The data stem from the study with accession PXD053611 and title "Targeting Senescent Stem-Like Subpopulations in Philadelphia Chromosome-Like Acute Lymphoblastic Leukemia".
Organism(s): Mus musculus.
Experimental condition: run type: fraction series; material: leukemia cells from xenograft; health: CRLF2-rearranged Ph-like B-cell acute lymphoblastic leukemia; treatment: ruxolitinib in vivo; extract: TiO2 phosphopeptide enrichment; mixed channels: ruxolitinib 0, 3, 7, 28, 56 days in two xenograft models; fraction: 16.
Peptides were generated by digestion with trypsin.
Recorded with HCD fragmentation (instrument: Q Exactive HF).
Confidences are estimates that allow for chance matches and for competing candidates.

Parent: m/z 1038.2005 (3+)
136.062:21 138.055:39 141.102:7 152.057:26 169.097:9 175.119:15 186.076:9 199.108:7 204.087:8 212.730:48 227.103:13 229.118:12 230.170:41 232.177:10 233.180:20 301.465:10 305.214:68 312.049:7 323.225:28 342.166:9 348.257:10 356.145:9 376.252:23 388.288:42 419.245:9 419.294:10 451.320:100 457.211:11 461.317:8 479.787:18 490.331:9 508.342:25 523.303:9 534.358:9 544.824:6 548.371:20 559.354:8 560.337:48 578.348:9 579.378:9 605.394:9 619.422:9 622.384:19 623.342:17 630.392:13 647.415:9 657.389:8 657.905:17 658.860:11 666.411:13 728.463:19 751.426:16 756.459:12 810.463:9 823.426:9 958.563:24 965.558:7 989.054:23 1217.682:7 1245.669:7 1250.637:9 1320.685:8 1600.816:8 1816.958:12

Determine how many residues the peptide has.
It has 24 residues.

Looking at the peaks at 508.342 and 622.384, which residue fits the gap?
gap=114.042; residue=asparagine (N); residue mass=114.043

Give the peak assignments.
tag ion (305.214), internal-PEE (356.145), y1 (451.320), b1 (461.317), b6 2+ (479.787), y2-H2O (490.331), y2 (508.342), b7 2+ (523.303), a3 (619.422), y3 (622.384), b9 2+ (623.342), b3-NH3 (630.392), b3 (647.415), b10 2+ (658.860), y4 (751.426), b14 2+ (823.426), b6 (958.563), y6 (965.558), a9 (1217.682), b9 (1245.669), y9 (1320.685)

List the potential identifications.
{"[+304.2071]-RSVPVDSAEAQSGGM[+15.9949]PEETLENGK[+304.2071]": "confident, 99%"}

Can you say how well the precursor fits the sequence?
Error in ppm: +5.0 (calculated m/z 1038.1953).

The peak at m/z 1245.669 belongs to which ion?
The peak at m/z 1245.669 is the ion b9, which here means the first 9 residues (RSVPVDSAE), charge 1+.

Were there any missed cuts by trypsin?
1, C-terminal to R1.